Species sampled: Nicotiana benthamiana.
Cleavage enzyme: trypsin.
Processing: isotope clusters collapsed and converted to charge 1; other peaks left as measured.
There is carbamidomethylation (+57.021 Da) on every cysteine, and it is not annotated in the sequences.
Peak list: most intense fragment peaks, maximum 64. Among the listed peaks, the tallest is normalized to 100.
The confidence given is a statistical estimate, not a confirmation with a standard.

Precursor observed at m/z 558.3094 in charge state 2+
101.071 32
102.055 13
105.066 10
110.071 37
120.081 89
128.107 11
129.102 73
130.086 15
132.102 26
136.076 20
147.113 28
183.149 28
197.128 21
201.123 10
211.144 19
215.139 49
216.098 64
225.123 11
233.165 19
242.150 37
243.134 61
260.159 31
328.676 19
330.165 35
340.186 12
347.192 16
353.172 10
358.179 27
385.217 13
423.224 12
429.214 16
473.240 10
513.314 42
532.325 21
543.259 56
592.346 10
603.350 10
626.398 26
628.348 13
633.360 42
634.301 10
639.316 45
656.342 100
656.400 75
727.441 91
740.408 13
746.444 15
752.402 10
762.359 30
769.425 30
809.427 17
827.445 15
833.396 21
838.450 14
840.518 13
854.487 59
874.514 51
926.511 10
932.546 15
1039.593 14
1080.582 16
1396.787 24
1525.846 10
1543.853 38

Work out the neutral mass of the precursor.
Taking the proton mass 1.00728 off the m/z and then multiplying by 2 gives 1114.604 Da.

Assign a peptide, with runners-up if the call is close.
PIM(+15.99)ANLLSQI
Posterior probability: 99%

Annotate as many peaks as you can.
132.102 y1; 260.159 y2; 347.192 y3; 211.144 b2; 358.179 b3; 429.214 b4; 543.259 b5; 656.342 b6; 769.425 b7; 242.150 y2-H2O; 243.134 y2-NH3; 330.165 y3-NH3; 592.346 b6-CH4SO; 639.316 b6-NH3; 752.402 b7-NH3; 838.450 b8-H2O; 183.149 a2; 628.348 a6; 101.071 Q immonium

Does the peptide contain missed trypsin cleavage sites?
No, none.

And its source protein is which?
CYP81B2v1 (TCP1, A1XEH8, Nicotiana tabacum), residues 502 to 511.

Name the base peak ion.
You are looking at b6 at m/z 656.342, which corresponds to the first 6 residues (PIMANL), charge 1+.

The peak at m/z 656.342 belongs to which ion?
That's b6 at m/z 656.342, in other words the first 6 residues (PIMANL), charge 1+.